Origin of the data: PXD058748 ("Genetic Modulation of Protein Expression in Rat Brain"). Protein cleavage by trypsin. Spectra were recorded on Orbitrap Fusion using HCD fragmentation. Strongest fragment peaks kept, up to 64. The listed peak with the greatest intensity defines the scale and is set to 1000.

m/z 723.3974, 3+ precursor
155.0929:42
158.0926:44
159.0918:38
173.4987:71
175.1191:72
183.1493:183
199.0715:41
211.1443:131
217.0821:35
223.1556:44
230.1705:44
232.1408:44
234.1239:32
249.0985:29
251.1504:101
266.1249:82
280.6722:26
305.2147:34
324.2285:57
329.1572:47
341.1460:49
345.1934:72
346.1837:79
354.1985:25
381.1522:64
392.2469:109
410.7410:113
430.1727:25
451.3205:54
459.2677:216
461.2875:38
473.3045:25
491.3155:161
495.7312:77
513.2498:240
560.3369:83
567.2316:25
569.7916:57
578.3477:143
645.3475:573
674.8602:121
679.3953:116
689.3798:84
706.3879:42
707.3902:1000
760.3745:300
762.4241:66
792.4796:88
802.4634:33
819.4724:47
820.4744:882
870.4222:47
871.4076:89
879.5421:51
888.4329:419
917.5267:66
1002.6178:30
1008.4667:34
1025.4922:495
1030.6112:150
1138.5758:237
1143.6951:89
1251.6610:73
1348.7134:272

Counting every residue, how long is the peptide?
Residues: 16.

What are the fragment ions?
y_1 +R	175.1191
y_2 +G	232.1408
y_3 +N	346.1837
y_4 +L	459.2677
y_5 +W	645.3475
y_6 +D	760.3745
y_7 +Q	888.4329
y_8 +H	1025.4922
y_8^2	513.2498
y_9 +L	1138.5758
y_9^2	569.7916
y_10 +I	1251.6610
y_11 +P	1348.7134
y_11^2	674.8602
b_1 +[+304.2071]-S	392.2469
b_2 +V	491.3155
b_3 +S	578.3477
b_4 +E	707.3902
b_5 +L	820.4744
b_6 +P	917.5267
b_7 +I	1030.6112
b_8 +L	1143.6951
b_11^2 +HQD	762.4241
y_1-NH3	158.0926
y_3-NH3	329.1572
y_7-H2O	870.4222
y_7-NH3	871.4076
y_8-NH3	1008.4667
b_2-H2O	473.3045
b_3-H2O	560.3369
b_4-H2O	689.3798
b_5-H2O	802.4634
a_4	679.3953
a_5	792.4796
a_7	1002.6178
internal LP-CO	183.1493
internal SE-H2O	199.0715
internal LP	211.1443
internal SE	217.0821
internal LH-CO	223.1556
internal LH	251.1504
internal HQ	266.1249
internal LPI	324.2285
internal HQD	381.1522
internal QDW	430.1727
internal PILH	461.2875
internal HQDW	567.2316
Imm-W	159.0918
tag ion	305.2147

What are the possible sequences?
[+304.2071]-SVSELPILHQDWLNGR (very high, 99%)